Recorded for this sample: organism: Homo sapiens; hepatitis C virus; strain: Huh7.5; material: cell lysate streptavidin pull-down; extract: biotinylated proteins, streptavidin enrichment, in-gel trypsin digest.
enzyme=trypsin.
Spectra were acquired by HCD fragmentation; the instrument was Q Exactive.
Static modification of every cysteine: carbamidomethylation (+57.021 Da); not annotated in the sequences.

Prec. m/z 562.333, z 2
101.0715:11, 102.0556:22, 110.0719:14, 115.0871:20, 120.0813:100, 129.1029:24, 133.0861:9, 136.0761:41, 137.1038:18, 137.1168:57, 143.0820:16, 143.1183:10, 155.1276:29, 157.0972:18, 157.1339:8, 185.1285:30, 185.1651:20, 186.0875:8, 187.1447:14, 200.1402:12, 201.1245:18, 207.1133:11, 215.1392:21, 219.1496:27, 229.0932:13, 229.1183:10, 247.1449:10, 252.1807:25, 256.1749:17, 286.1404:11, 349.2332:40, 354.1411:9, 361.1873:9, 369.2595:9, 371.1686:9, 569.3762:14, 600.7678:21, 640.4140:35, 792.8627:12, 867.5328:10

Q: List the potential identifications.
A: AANNIASLLTK[+8.0142] (very strong, 99%)

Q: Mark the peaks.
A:
mz,ion
137.1168,y1-H2O
640.4140,y6
155.1276,y1
115.0871,a2
256.1749,y2
143.0820,b2
569.3762,y5
369.2595,y3
354.1411,b4-NH3
371.1686,b4

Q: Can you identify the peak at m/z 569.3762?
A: You are looking at y5 at m/z 569.3762, which corresponds to the last 5 residues (SLLTK), charge 1+.